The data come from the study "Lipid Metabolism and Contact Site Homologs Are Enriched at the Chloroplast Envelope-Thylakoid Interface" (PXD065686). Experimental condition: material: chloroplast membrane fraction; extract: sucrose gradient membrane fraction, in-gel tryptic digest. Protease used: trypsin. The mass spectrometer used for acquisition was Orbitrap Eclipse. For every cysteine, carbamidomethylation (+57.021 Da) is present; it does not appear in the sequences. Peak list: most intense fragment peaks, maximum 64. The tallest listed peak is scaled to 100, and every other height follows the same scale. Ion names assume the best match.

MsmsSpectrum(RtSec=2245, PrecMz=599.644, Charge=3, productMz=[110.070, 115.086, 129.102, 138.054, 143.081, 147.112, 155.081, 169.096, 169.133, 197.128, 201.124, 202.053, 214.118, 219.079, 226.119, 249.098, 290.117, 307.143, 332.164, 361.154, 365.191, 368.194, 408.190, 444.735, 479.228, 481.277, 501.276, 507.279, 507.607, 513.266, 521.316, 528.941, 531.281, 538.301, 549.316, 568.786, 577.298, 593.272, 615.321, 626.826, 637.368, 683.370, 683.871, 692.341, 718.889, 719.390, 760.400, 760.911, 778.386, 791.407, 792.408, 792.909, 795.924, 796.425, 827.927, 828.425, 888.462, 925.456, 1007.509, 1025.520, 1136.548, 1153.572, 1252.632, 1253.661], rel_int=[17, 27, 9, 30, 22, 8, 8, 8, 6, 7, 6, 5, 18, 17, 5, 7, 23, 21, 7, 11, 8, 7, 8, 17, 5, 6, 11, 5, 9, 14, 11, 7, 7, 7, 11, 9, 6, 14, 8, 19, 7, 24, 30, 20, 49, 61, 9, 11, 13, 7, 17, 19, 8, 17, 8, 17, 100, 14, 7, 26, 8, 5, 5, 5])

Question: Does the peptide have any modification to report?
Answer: Yes. On the peptide: oxidation on M4.

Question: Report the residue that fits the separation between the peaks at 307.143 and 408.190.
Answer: The step is 101.047; threonine (T) has residue mass 101.048 and matches it.

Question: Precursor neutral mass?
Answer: Applying (m/z − 1.00728) × 3 yields 1795.910 Da.

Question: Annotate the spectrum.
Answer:
| m/z | ion |
|---|---|
| 110.070 | Imm-H |
| 115.086 | a2 |
| 129.102 | y1-H2O |
| 143.081 | b2 |
| 147.112 | y1 |
| 169.133 | int. PV-CO |
| 197.128 | int. PV |
| 214.118 | b3 |
| 219.079 | int. AM(+15.99) |
| 290.117 | y2-NH3 |
| 307.143 | y2 |
| 332.164 | int. M(+15.99)AL |
| 361.154 | b4 |
| 365.191 | int. VQH |
| 368.194 | b5-CH4SO |
| 408.190 | y3 |
| 444.735 | y8(2+) |
| 479.228 | y4 |
| 481.277 | b6-CH4SO |
| 513.266 | y9(2+) |
| 568.786 | y10-NH3(2+) |
| 577.298 | y10(2+) |
| 593.272 | y5 |
| 626.826 | y11(2+) |
| 683.370 | y12(2+) |
| 683.871 | y12(2+)+i |
| 692.341 | y6 |
| 718.889 | y13(2+) |
| 719.390 | y13(2+)+i |
| 791.407 | y7 |
| 792.408 | y14(2+) |
| 792.909 | y14(2+)+i |
| 795.924 | y15-CH4SO(2+) |
| 827.927 | y15(2+) |
| 888.462 | y8 |
| 1007.509 | y9-H2O |
| 1025.520 | y9 |
| 1136.548 | y10-NH3 |
| 1153.572 | y10 |
| 1252.632 | y11 |

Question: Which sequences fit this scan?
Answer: AAAM(+15.99)ALVQHPVVNATCK (very high, 99%)